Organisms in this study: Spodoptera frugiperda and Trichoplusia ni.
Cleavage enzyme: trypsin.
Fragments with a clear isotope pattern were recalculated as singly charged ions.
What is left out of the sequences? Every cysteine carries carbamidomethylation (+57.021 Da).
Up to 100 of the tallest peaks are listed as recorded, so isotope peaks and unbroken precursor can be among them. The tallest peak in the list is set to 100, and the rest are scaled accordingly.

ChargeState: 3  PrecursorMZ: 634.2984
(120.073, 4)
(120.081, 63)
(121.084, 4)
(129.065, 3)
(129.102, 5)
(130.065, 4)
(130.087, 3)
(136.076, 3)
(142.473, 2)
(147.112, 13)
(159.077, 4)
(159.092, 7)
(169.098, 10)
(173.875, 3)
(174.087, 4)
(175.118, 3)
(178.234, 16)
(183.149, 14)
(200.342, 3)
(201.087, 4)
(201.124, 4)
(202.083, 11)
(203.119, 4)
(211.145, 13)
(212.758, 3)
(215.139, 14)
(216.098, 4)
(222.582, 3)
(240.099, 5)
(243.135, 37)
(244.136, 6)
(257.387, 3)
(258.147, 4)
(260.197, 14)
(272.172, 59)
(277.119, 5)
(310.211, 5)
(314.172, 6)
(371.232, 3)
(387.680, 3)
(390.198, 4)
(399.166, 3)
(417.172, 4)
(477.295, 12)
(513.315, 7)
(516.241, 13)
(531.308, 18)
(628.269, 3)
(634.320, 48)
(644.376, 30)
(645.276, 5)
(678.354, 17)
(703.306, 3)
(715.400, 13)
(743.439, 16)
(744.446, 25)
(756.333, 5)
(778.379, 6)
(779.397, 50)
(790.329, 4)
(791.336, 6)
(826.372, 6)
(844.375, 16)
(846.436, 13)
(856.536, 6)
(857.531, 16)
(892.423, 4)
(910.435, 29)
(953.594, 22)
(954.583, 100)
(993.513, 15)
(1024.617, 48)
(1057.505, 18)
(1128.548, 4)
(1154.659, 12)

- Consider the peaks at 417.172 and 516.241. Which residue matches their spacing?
  gap=99.069; residue=valine (V); residue mass=99.068

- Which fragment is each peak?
  147.112: y1
260.197: y2
531.308: y5
678.354: y6
779.397: y7
390.198: y7(2+)
910.435: y8
1057.505: y9
1128.548: y10
202.083: b2
417.172: b4
516.241: b5
645.276: b6
844.375: b8
129.102: y1-H2O
130.087: y1-NH3
371.232: y3-H2O
715.400: y7-CH4SO
846.436: y8-CH4SO
892.423: y8-H2O
993.513: y9-CH4SO
399.166: b4-H2O
628.269: b6-NH3
826.372: b8-H2O
174.087: a2
314.172: internal AEI
120.081: immonium F
121.084: immonium F+i

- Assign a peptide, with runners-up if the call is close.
  NSTNVEQAFMTM(ox)AAEIK
Estimated confidence: confident

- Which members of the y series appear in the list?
  y1, y2, y5, y6, y7, y8, y9 and y10.